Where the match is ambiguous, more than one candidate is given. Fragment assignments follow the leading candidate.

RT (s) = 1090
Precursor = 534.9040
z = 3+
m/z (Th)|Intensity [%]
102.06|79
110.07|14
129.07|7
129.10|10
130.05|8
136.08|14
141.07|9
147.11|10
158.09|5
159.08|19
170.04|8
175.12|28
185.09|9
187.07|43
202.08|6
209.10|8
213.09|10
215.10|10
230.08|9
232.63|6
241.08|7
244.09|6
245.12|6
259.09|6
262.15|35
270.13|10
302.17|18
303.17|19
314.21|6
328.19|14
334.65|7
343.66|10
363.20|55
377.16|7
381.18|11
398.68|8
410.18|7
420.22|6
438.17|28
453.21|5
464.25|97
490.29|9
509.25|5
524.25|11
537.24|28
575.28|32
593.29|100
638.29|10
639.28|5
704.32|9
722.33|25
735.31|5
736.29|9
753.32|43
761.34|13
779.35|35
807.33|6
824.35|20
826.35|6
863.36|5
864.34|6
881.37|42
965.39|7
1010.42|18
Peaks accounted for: y1 (175.12), y2 (262.15), y3 (363.20), y4 (464.25), y4²⁺ (232.63), y5 (593.29), y6 (722.33), y7 (779.35), b2 (230.08), b4 (438.17), b5 (537.24), b6 (638.29), b7 (753.32), b7²⁺ (377.16), b8 (824.35), b9 (881.37), b10 (1010.42), y1-NH3 (158.09), y2-NH3 (245.12), y5-H2O (575.28), y6-H2O (704.32), y7-H2O (761.34), y7-H2O²⁺ (381.18), b7-H2O (735.31), b7-NH3 (736.29), b8-NH3 (807.33), b9-H2O (863.36), b9-NH3 (864.34), a2 (202.08), a4 (410.18), a5 (509.25), internal AG (129.07), internal DA-CO (159.08), internal DA (187.07), internal AH (209.10), internal EE-H2O (241.08), internal DAG (244.09), internal EE (259.09), internal HVTD (453.21), imm(E) (102.06), imm(H) (110.07)
Possible identities:
  NDAHVTDAGEETTSR: 99%
Calculated mass: 1601.6918 Da
Stretches of unproven order: N1-D2, A3-H4

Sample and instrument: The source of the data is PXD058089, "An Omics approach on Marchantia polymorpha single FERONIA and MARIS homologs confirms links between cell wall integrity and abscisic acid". Organism of origin: Marchantia polymorpha. Conditions of this sample: run type: fraction series; material: thallus with rhizoids; pooled conditions: Tak-1, Tak-2, Mpfer-1, Mpmri-1; extract: strong cation exchange fractionation; fraction: SCX fraction 5. Proteins were cut into peptides with trypsin. Instrument and fragmentation method: Q Exactive Plus, HCD.